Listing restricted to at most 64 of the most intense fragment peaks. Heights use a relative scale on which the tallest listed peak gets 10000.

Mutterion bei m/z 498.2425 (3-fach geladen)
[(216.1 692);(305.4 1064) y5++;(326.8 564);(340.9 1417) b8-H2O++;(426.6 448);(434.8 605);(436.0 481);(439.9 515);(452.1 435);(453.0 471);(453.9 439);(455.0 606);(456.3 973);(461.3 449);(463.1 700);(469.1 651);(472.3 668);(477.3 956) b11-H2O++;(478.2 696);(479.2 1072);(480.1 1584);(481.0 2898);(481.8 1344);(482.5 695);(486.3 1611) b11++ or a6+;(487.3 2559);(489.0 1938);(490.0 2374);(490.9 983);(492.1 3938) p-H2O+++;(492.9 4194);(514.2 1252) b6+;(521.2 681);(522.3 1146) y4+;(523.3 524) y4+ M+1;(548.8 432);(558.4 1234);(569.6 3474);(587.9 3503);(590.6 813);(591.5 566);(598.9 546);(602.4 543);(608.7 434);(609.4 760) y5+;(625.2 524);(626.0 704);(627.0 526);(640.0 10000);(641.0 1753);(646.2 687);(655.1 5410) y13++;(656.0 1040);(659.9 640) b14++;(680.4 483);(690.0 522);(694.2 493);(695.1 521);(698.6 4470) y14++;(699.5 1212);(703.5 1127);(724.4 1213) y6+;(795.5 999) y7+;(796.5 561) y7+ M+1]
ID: PSGASNPSADSPLHR (99%)
Mods: none
Elemental formula: C61H97N21O23
Calculated mass: 1491.7066 Da
Precursor mass error: -0.6 ppm
Intensity explained: 30%
Bond coverage: 8 of 14
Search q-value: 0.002
Organism: Homo sapiens
Precursor neutral mass: 1491.706 Da

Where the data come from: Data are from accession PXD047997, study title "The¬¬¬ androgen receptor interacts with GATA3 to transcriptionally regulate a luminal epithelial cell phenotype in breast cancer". Organism of origin: Homo sapiens. Experimental condition: material: breast cancer cell line chromatin; extract: chromatin immunoprecipitation (RIME). Cleaved with trypsin. Mass spectrometer: LTQ Orbitrap Velos. Fragmentation method: CID. Expect fragment mass errors of up to 0.5 m/z.